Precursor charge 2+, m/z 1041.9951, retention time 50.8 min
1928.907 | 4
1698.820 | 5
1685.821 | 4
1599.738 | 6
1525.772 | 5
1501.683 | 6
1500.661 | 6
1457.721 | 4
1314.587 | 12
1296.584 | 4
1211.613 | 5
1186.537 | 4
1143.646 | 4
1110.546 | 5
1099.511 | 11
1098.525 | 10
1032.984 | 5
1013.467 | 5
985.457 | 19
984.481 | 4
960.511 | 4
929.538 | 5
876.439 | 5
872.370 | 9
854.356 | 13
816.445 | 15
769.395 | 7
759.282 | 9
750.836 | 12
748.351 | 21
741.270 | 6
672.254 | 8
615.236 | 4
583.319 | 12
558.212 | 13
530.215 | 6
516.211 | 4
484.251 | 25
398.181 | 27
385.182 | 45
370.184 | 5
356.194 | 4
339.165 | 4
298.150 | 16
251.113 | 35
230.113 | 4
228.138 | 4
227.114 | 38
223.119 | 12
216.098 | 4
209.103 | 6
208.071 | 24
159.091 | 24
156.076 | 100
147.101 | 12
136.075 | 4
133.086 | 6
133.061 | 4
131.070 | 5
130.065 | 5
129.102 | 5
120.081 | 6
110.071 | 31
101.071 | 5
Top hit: DIEESKEPGIESADVSLHQ [45%]
Measured neutral mass: 2081.976 Da
Peak identities: {"110.071": "Imm-H", "484.251": "y4", "985.457": "b9", "750.836": "b14++", "583.319": "y5", "1314.587": "b12", "1098.525": "b10", "769.395": "y7", "1599.738": "b15", "1500.661": "b14", "101.071": "Imm-Q", "1032.984": "precursor-H2O++", "984.481": "y18++", "1296.584": "b12-H2O"}

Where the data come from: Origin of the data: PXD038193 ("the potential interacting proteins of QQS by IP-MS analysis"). The analysed material came from Arabidopsis thaliana. Conditions of this sample: material: anthers; time: flower stage 12-15; genotype: QQS overexpression (35S:QQS-GFP); extract: anti-GFP immunoprecipitation. The proteins underwent trypsin digestion. Instrument: LTQ, HCD.